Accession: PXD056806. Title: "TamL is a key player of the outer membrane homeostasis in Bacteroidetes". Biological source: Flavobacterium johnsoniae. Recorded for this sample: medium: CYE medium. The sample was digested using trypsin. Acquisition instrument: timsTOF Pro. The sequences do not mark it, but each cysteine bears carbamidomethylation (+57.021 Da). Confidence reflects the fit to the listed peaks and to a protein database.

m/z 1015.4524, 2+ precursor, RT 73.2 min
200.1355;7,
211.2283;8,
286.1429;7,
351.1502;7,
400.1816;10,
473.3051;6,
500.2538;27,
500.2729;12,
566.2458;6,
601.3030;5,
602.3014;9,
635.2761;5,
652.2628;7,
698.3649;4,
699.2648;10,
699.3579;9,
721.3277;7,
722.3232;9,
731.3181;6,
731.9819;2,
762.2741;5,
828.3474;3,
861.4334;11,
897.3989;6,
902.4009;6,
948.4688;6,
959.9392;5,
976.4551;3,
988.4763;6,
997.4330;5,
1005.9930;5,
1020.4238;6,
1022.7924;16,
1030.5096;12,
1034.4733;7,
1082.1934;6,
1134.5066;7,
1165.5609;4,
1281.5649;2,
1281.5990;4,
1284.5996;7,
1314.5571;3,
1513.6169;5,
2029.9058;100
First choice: NLGDWYFTGDYPTPGGNR 99%
Modified residues: none | Elemental formula: C92H124N24O29 | Calculated monoisotopic mass: 2028.8966 Da | Intensity explained: 49% | Bond coverage: 9 of 17 | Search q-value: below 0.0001 | Residues the ladder does not order: N1-D4, W5-Y6, P14-R18
Peak assignments:
2029.9058	p
500.2538	y5
861.4334	y8
400.1816	b4
1134.5066	y11
200.1355	a2
731.3181	b6-H2O
601.3030	y6
997.4330	b8
1513.6169	b13-NH3
1281.5990	y12
698.3649	y7
1314.5571	b11-H2O
976.4551	y9